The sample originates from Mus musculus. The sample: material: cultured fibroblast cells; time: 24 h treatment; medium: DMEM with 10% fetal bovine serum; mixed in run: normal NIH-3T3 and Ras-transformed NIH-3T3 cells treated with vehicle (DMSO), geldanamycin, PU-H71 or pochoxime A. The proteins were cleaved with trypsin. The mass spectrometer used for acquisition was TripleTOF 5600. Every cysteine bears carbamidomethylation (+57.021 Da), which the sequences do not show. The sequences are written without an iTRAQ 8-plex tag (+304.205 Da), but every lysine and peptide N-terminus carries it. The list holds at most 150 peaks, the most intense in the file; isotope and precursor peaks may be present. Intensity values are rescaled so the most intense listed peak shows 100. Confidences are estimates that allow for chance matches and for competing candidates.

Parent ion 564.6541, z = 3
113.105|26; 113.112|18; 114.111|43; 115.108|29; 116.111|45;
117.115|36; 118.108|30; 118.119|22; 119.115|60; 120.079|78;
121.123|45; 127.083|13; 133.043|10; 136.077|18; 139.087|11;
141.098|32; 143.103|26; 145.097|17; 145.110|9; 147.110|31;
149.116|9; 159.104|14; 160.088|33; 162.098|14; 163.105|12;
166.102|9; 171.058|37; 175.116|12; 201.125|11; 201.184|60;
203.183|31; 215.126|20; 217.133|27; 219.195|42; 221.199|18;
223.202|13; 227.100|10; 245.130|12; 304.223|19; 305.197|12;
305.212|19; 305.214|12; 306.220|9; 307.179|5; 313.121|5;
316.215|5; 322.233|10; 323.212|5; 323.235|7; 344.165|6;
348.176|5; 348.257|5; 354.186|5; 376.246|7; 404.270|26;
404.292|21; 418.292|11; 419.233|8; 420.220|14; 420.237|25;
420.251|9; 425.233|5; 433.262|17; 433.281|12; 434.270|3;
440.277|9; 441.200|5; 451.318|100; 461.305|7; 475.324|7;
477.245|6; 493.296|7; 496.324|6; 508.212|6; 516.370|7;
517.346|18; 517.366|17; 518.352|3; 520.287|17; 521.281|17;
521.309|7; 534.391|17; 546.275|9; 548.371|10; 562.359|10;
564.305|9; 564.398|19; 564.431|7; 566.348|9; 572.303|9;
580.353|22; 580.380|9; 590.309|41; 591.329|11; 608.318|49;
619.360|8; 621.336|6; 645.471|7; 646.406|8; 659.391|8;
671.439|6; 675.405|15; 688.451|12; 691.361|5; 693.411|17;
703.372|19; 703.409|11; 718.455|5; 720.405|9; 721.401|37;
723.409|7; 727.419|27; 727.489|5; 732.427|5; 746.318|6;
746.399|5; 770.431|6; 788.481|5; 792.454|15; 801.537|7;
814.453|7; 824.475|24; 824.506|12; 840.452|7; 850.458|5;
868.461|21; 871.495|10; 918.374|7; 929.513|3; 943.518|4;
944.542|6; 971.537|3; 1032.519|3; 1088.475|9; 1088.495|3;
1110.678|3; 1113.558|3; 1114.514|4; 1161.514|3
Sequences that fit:
1. DTSLFPFEK (0.99)
Calculated mass: 1690.9391 Da
Matched intensity: 35%
Backbone bonds with an ion: 8 of 8
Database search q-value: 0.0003
From protein: Large ribosomal subunit protein mL40 (Mrpl40, Q9Z2Q5)
Species: Mus musculus
Order not fixed by the main ion series: none
Peak identities:
ion	m/z
reporter	113.105
reporter	113.112
reporter	114.111
reporter	115.108
reporter	116.111
reporter	117.115
reporter	118.108
reporter	118.119
reporter	119.115
reporter	121.123
tag ion	305.212
b1	420.237
y1	451.318
a2	493.296
b2	521.281
y2-18	562.359
y2	580.353
b3-18	590.309
b3	608.318
b4	721.401
y3	727.419
y4	824.475
b5-18	850.458
b5	868.461
y5	971.537